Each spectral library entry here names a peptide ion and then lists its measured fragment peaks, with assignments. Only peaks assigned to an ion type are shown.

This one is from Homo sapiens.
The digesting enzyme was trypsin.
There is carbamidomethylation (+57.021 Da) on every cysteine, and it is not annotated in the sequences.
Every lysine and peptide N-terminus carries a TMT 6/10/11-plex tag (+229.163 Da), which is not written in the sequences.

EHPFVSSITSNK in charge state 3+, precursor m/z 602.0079
m/z 110.071, relInt 765, ann Imm-H
m/z 120.081, relInt 358, ann Imm-F
m/z 187.108, relInt 156, ann int(VS)
m/z 215.139, relInt 245, ann int(IT)
m/z 217.134, relInt 2617, ann int(PF-CO)
m/z 230.170, relInt 5205, ann cleaved tag
m/z 245.129, relInt 1215, ann int(PF)
m/z 248.640, relInt 119, ann b2++
m/z 297.166, relInt 357, ann b3++
m/z 331.219, relInt 526, ann a1
m/z 344.199, relInt 360, ann int(PFV)
m/z 359.213, relInt 2491, ann b1
m/z 376.275, relInt 1971, ann y1
m/z 420.235, relInt 504, ann b5++
m/z 454.750, relInt 445, ann b6-H2O++
m/z 468.277, relInt 1532, ann a2
m/z 473.292, relInt 308, ann y2-NH3
m/z 490.318, relInt 1698, ann y2
m/z 496.272, relInt 10000, ann b2
m/z 559.338, relInt 123, ann y3-H2O
m/z 577.351, relInt 3069, ann y3
m/z 593.329, relInt 260, ann b3
m/z 660.388, relInt 262, ann y4-H2O
m/z 678.398, relInt 3918, ann y4
m/z 712.397, relInt 556, ann a4
m/z 740.392, relInt 2474, ann b4
m/z 791.478, relInt 429, ann y5
m/z 811.469, relInt 369, ann a5
m/z 839.461, relInt 400, ann b5
m/z 878.522, relInt 502, ann y6
m/z 965.555, relInt 718, ann y7
m/z 995.513, relInt 324, ann b7-H2O
m/z 1064.624, relInt 135, ann y8
Match confidence: very high

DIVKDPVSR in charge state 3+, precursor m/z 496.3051
m/z 112.087, relInt 1967, ann Imm-R-NH3
m/z 158.093, relInt 1896, ann y1-NH3
m/z 169.133, relInt 2954, ann int(PV-CO)
m/z 175.119, relInt 8718, ann y1
m/z 197.128, relInt 1072, ann int(PV)
m/z 230.170, relInt 8476, ann cleaved tag
m/z 245.125, relInt 2436, ann y2-NH3
m/z 262.150, relInt 1072, ann y2
m/z 344.192, relInt 508, ann y3-NH3
m/z 345.197, relInt 5764, ann b1
m/z 430.284, relInt 925, ann a2
m/z 440.261, relInt 2432, ann y4-H2O
m/z 457.809, relInt 1625, ann b4++
m/z 473.291, relInt 2054, ann int(KD)
m/z 515.321, relInt 10000, ann b5++
m/z 557.352, relInt 2643, ann b3
m/z 572.360, relInt 1646, ann int(VKD)
m/z 685.443, relInt 2228, ann int(IVKD)
Match confidence: very high

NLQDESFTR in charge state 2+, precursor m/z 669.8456
m/z 120.081, relInt 5728, ann Imm-F
m/z 158.092, relInt 1479, ann y1-NH3
m/z 175.119, relInt 6338, ann y1
m/z 230.170, relInt 10000, ann cleaved tag
m/z 344.214, relInt 3699, ann b1
m/z 429.303, relInt 1304, ann a2
m/z 457.297, relInt 1713, ann b2
m/z 510.263, relInt 1493, ann y4
m/z 639.308, relInt 4585, ann y5
m/z 700.384, relInt 4805, ann b4
m/z 916.456, relInt 1268, ann b6
Match confidence: very high

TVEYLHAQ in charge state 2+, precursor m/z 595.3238
m/z 110.072, relInt 10000, ann Imm-H
m/z 136.076, relInt 891, ann Imm-Y
m/z 147.076, relInt 495, ann y1
m/z 181.108, relInt 416, ann int(HA-CO)
m/z 201.087, relInt 257, ann y2-NH3
m/z 209.103, relInt 1201, ann int(HA)
m/z 218.113, relInt 436, ann y2
m/z 230.170, relInt 499, ann cleaved tag
m/z 251.150, relInt 207, ann int(LH)
m/z 303.223, relInt 151, ann a1
m/z 331.218, relInt 704, ann b1
m/z 355.172, relInt 520, ann y3
m/z 402.291, relInt 205, ann a2
m/z 430.286, relInt 675, ann b2
m/z 486.772, relInt 134, ann b6++
m/z 531.335, relInt 399, ann a3
m/z 559.329, relInt 4453, ann b3
m/z 694.397, relInt 1250, ann a4
m/z 704.383, relInt 112, ann b4-H2O
m/z 722.392, relInt 5605, ann b4
m/z 807.481, relInt 870, ann a5
m/z 835.476, relInt 3213, ann b5
Match confidence: very high

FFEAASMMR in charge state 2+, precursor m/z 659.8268
m/z 104.053, relInt 2448, ann Imm-M
m/z 175.119, relInt 5806, ann y1
m/z 230.171, relInt 10000, ann cleaved tag
m/z 349.245, relInt 1368, ann a1
m/z 653.351, relInt 2025, ann b3
m/z 666.304, relInt 1240, ann y6
m/z 724.381, relInt 4036, ann b4
m/z 795.429, relInt 1440, ann b5
m/z 864.436, relInt 1184, ann b6-H2O
m/z 882.461, relInt 1422, ann b6
Match confidence: very high

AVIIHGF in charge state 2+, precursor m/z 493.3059
m/z 110.072, relInt 10000, ann Imm-H
m/z 120.081, relInt 311, ann Imm-F
m/z 167.092, relInt 240, ann int(HG-CO)
m/z 195.088, relInt 731, ann int(HG)
m/z 223.108, relInt 243, ann y2
m/z 301.207, relInt 654, ann b1
m/z 360.167, relInt 801, ann y3
m/z 372.280, relInt 656, ann a2
m/z 400.276, relInt 2786, ann b2
m/z 513.359, relInt 5845, ann b3
m/z 626.444, relInt 2686, ann b4
Match confidence: high